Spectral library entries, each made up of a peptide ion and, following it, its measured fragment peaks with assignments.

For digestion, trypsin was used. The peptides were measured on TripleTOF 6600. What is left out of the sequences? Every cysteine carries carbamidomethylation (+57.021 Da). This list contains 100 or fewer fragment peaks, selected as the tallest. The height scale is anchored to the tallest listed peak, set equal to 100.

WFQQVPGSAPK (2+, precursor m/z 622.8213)
120.087 6 | 159.096 12 | 201.127 6 | 226.121 7 | 234.133 9 |
240.097 10 | 244.162 19 "y2" | 257.196 27 | 259.128 12 | 261.149 6 |
289.130 17 | 306.157 30 "a2" | 306.167 10 | 313.153 6 "int. PGSA" | 315.198 6 "y3" |
317.171 13 | 334.147 7 | 334.155 6 "b2" | 339.109 6 | 341.219 6 |
356.201 6 | 402.228 8 "y4" | 404.198 6 | 421.220 6 | 422.823 6 |
445.183 10 "b3-NH3" | 451.294 6 | 459.258 6 "y5" | 467.242 16 | 487.259 5 |
487.361 6 | 538.292 6 | 538.302 6 "y6-H2O" | 556.283 11 | 556.299 100 |
556.311 69 "y6" | 556.328 12 | 577.283 8 | 611.345 7 | 627.000 6 |
633.239 7 | 633.258 15 | 655.362 17 | 655.385 10 "y7" | 655.398 7 |
655.407 6 | 672.316 9 "b5-NH3" | 766.398 11 | 766.411 7 "y8-NH3" | 783.406 7 |
783.414 9 | 783.423 7 | 783.430 17 "y8" | 783.442 9 | 816.419 7 |
889.380 9 | 893.456 19 | 894.443 8 | 894.455 21 | 894.477 9 "y9-NH3" |
894.496 9 | 900.486 13 | 900.501 42 | 900.534 10 | 900.543 10 |
911.466 8 | 911.478 27 | 911.493 9 "y9" | 911.502 21 | 911.515 13 |
923.394 11 | 923.425 7 | 1001.534 9 | 1001.549 13 | 1001.569 6 |
1058.543 8 | 1058.551 14 | 1058.565 12 "y10" | 1088.565 8 | 1088.585 14 |
1088.606 14 | 1253.135 6 | 1292.299 5 | 1924.150 6 | 1947.458 6 |
2291.033 7 | 2298.241 7 | 2386.619 7 | 2448.013 6 | 2448.875 6 |
2459.139 7 | 2466.223 8 | 2474.147 7 | 2487.030 5 | 2517.979 7 |
2553.915 7 | 2556.741 6 | 2563.973 9 | 2592.005 5 | 2595.147 8
ID confidence: firm, 99%